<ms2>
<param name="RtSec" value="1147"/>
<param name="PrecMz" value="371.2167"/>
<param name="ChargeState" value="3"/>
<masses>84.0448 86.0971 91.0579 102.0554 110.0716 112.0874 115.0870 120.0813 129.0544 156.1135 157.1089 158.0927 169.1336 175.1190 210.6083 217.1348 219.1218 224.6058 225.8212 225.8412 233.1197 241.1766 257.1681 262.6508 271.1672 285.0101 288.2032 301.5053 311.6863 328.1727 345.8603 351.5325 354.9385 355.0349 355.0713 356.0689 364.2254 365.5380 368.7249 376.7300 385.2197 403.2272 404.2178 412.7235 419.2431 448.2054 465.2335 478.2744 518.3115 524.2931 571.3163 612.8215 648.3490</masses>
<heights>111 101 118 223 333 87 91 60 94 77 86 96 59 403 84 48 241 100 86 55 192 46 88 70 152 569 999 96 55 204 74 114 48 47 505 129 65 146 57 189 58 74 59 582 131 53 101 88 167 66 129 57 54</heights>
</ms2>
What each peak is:
84.0448	immonium E-H2O
86.0971	immonium L/I
102.0554	immonium E
112.0874	immonium R-NH3
157.1089	y1-H2O+
158.0927	y1-NH3+
175.1190	y1+
262.6508	b4-NH3++
271.1672	b4++
288.2032	y2+
365.5380	prec-NH3+++
385.2197	b3+
403.2272	y3+
412.7235	b7++
478.2744	y8++
524.2931	b4-NH3+
571.3163	y5+
Sequence: RVERPADLR - secure
PTMs: none | Chemical formula: C46H82N18O14 | Theoretical neutral mass: 1110.6258 Da | Cleavages seen: 6 of 8 | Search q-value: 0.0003 | Neutral mass: 1110.628 Da | Order not fixed by the main ion series: V2-E3, P5-A6
Probable co-eluting peptide: RGNHEVMIR, 3+, precursor 371.20. Ions: b3+ 328.1727, y3+ 419.2431, b4+ 465.2335, y4+ 518.3115

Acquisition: Source species: Streptomyces peucetius subsp. caesius. The enzyme used for digestion was trypsin. The measurements used Q Exactive HF as the mass spectrometer and HCD for fragmentation.